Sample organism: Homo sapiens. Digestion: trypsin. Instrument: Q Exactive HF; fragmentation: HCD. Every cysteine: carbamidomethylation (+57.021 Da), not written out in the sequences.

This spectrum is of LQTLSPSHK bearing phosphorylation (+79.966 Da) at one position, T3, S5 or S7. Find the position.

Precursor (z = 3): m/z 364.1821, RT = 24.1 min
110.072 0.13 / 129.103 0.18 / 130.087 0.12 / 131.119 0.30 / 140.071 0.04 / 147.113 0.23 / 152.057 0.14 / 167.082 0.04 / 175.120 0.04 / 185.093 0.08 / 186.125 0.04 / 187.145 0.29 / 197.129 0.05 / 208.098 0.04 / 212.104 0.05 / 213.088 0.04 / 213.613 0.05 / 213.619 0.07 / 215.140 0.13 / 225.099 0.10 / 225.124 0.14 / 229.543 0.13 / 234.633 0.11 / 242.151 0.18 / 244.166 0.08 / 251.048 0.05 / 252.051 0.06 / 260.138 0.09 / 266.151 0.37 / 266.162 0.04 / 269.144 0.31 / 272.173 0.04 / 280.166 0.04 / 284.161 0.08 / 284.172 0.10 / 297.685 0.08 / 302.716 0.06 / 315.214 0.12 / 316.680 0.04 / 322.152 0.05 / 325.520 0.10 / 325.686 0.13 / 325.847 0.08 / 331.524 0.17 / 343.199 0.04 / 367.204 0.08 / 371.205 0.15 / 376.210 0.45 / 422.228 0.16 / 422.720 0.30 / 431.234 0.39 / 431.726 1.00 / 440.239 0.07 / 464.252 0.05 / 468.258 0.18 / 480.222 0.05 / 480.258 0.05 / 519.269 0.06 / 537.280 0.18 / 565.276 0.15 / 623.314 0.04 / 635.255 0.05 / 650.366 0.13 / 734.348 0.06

b3 at 343.199 and y5 at 635.255 will fit S5 but will not fit T3. Placement on S5 fits y4++ at 234.633, y3 at 371.205 and y4 at 468.258; placement on S7 does not. S5 carries the modification: LQTLS[Phospho]PSHK.

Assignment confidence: 0.99
Fragment annotation:
110.072 → H immonium
129.103 → y1-H2O
130.087 → y1-NH3
147.113 → y1
225.124 → b2-NH3
234.633 → y4++
242.151 → b2
266.162 → y2-H2O
269.144 → y5-H3PO4++
284.172 → y2
322.152 → internal-PSH
325.686 → y6-H3PO4++
331.524 → p-H3PO4+++
343.199 → b3
371.205 → y3
376.210 → y7-H3PO4++
440.239 → y8-H3PO4++
468.258 → y4
480.222 → y8-H2O++
537.280 → y5-H3PO4
635.255 → y5
650.366 → y6-H3PO4